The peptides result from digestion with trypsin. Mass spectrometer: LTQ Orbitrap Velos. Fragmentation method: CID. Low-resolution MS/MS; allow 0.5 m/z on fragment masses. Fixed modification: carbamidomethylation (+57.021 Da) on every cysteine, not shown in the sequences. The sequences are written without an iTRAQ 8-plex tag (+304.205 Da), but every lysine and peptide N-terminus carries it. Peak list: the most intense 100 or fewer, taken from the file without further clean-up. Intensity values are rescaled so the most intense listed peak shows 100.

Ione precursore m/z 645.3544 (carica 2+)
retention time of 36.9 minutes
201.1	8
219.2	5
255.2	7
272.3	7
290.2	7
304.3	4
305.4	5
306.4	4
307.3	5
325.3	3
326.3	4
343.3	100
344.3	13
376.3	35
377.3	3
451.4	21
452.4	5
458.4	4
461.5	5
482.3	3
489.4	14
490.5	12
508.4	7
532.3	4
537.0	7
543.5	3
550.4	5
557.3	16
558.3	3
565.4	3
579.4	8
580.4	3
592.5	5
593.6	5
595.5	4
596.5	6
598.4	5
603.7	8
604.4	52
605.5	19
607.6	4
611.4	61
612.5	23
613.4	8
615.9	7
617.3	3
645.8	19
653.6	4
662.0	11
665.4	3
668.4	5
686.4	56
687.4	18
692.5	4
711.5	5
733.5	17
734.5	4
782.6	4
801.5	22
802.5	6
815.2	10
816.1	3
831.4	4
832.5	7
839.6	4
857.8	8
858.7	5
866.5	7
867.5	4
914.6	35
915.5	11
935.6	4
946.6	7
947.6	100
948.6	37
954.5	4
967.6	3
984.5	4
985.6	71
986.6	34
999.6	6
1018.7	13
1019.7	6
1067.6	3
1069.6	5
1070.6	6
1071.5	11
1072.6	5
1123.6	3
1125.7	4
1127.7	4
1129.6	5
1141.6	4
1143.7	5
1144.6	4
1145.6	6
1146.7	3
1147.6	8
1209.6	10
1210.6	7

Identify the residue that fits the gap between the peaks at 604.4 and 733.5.
Observed 129.1, residue mass 129.0, matched to glutamate (E).

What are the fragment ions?
  255.2 y(2)-17
  272.3 y(2)
  325.3 y(3)-18
  326.3 y(3)-17
  343.3 y(3)
  376.3 b(1)
  377.3 b(1) iso1
  458.4 y(4)
  461.5 a(2)
  489.4 b(2)
  557.3 y(5)
  558.3 y(5) iso1
  604.4 b(3)
  605.5 b(3) iso1
  668.4 y(6)-18
  686.4 y(6)
  687.4 y(6) iso1
  733.5 b(4)
  734.5 b(4) iso1
  801.5 y(7)
  802.5 y(7) iso1
  832.5 b(5)
  914.6 y(8)
  915.5 y(8) iso1
  947.6 b(6)
  948.6 b(6) iso1
  1018.7 b(7)
  1019.7 b(7) iso1

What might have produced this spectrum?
{"ALDEVDAPR": "99%"}